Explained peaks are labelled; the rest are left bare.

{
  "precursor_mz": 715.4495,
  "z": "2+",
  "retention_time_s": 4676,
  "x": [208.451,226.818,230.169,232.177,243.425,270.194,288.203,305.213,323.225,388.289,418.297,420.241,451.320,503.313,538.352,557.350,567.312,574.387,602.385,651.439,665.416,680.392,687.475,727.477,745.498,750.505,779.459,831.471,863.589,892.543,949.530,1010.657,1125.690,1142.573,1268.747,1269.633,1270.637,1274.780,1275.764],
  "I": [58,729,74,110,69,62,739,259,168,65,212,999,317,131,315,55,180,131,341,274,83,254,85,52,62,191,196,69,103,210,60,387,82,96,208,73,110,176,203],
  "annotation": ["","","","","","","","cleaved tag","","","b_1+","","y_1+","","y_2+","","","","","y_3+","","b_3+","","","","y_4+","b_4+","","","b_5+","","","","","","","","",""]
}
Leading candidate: (tmtpro)-IDFVLSK(tmtpro), 98%
Elemental formula: C55[13C]14H114N10[15N]4O17
Precursor mass error: +0.5 ppm
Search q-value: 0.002
Neutral mass: 1428.884 Da
Order not shown by the fragments: D2-F3

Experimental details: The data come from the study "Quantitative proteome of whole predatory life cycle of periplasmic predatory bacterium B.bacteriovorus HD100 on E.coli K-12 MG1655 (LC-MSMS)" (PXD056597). Source species: Bdellovibrio bacteriovorus HD100. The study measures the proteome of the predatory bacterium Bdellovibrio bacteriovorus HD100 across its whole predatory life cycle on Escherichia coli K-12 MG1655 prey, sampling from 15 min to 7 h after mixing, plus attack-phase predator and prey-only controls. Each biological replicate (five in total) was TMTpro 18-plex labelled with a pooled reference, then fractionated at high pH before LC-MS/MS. The sample: strain: HD100 and K-12 MG1655; material: cell pellet; genotype: wild type; medium: Ca/HEPES buffer. Digestion protease: trypsin. MS/MS acquired on Orbitrap Fusion Lumos.